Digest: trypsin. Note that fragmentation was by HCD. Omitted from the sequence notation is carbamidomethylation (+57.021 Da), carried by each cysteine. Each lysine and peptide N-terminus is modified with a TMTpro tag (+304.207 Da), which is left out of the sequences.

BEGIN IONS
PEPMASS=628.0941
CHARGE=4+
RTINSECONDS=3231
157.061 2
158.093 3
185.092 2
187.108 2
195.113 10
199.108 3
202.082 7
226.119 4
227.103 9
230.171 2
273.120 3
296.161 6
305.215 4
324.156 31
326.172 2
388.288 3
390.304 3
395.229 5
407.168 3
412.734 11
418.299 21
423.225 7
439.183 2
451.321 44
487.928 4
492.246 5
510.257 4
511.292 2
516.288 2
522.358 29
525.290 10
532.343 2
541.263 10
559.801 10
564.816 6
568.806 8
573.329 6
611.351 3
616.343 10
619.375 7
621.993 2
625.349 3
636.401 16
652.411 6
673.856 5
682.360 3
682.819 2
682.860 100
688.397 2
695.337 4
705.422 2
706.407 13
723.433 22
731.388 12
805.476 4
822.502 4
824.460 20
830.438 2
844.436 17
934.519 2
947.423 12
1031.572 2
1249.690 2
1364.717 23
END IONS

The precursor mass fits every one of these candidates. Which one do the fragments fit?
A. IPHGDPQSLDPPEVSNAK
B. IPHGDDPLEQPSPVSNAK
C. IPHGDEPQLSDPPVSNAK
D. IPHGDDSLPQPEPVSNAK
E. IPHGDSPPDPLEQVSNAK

A
Counting the matched b and y ions gives 18 for A, 11 for B, 10 for C, 14 for D and 10 for E.

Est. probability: 99%
Assigned peaks:
187.108 → internal-VS
195.113 → internal-PP
199.108 → internal-PE-CO
202.082 → internal-SN
226.119 → internal-PQ
227.103 → internal-PE
273.120 → internal-SNA
305.215 → cleaved tag
324.156 → internal-PPE
326.172 → internal-LDP
390.304 → a1
407.168 → internal-PHGD
412.734 → b5^2+
418.299 → b1
423.225 → internal-LDPP
439.183 → internal-DPPE
451.321 → y1
510.257 → internal-PPEVS
516.288 → b7-H2O^2+
522.358 → y2
525.290 → b7^2+
541.263 → internal-PQSLD
559.801 → b8-H2O^2+
564.816 → y8-NH3^2+
568.806 → b8^2+
573.329 → y8^2+
616.343 → b9-H2O^2+
619.375 → y3-NH3
625.349 → b9^2+
636.401 → y3
652.411 → b3
673.856 → b10-H2O^2+
682.860 → b10^2+
705.422 → y4-H2O
706.407 → y4-NH3
723.433 → y4
731.388 → b11^2+
805.476 → y5-NH3
822.502 → y5
824.460 → b5
844.436 → b13^2+
934.519 → y6-NH3
1249.690 → b9
1364.717 → b10